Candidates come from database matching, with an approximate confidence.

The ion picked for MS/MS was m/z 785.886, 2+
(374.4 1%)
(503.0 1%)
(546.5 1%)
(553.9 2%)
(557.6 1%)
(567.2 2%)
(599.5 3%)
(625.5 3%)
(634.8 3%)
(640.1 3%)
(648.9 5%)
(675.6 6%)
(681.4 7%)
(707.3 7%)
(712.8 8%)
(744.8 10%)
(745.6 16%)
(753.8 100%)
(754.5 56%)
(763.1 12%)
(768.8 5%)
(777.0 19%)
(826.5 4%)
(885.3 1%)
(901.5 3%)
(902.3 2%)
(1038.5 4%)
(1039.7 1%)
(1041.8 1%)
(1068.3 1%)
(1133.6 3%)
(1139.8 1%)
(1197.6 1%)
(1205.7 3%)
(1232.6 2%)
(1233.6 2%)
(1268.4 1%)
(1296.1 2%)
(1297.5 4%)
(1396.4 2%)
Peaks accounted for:
y3 374.4
b9++ 599.5
y10-H2O++ 625.5
y6 745.6
parent-H2O++ 777.0
b6 826.5
b9 1197.6
Likeliest peptide: RM[Oxidation]EE[Methyl]LHNQEVQK
Est. probability: 40%
Could also be: RM[Oxidation]E[Methyl]ELHNQEVQK (confidence 40%); R[Methyl]M[Oxidation]EELHNQEVQK (confidence 5%)
Same sequence; the site is what is uncertain.
Measured neutral mass: 1569.757 Da

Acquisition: Organism: Homo sapiens. Sample conditions: strain: MCF-7; material: cells; extract: immunoprecipitate, in-gel trypsin digest. Digest: trypsin. The fragment scans are low resolution (about ±0.5 m/z).